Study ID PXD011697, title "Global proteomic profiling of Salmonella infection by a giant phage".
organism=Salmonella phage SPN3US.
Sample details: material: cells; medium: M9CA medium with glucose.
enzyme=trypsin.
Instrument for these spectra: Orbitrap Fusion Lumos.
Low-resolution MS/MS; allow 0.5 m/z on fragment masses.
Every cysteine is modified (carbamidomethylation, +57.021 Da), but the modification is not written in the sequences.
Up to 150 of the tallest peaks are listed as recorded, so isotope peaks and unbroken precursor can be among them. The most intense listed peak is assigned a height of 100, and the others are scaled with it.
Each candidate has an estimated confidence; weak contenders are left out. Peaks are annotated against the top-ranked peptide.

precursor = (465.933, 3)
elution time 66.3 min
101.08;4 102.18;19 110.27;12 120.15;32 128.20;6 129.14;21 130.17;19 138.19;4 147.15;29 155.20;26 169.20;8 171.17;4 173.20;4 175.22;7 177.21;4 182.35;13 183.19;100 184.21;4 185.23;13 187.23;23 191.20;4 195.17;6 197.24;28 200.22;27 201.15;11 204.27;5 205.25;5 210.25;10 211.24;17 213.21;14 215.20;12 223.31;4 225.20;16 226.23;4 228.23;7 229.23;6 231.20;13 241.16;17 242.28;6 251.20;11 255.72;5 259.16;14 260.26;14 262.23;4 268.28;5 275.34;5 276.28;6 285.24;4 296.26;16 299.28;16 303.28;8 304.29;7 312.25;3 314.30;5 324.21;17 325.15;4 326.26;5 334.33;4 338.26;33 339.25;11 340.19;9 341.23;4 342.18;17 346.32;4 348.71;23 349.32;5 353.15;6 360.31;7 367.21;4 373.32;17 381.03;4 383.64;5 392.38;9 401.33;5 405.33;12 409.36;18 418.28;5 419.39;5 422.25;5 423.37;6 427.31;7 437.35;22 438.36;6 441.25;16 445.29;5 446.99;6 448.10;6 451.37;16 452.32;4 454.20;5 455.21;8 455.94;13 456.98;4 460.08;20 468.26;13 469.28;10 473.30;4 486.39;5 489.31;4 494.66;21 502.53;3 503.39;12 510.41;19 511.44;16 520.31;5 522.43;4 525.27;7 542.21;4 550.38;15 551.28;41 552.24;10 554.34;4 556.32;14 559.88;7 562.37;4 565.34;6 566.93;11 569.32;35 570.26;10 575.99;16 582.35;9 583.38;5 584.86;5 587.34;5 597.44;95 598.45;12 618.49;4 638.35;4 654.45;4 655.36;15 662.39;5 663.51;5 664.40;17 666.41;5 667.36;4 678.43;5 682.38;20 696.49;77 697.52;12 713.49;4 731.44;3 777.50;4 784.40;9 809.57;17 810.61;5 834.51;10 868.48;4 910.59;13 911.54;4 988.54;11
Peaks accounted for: 147.15 [y1] | 260.26 [y2] | 373.32 [y3] | 187.23 [y3++] | 510.41 [y4] | 597.44 [y5] | 696.49 [y6] | 348.71 [y6++] | 809.57 [y7] | 405.33 [y7++] | 910.59 [y8] | 455.94 [y8++] | 520.31 [y9++] | 584.86 [y10++] | 228.23 [b2] | 587.34 [b5] | 129.14 [y1-H2O] | 468.26 [b4-H2O] | 682.38 [b6-H2O] | 101.08 [a1] | 200.22 [a2] | 460.08 [p-H2O+++] | 598.45 [y5 iso1] | 697.52 [y6 iso1] | 810.61 [y7 iso1] | 911.54 [y8 iso1]
Potential peptides:
* QVEETLVSHLLK: 99%
Mods: none
Theoretical neutral mass: 1394.7769 Da
Intensity explained: 29%
Cleavages seen: 10 of 11
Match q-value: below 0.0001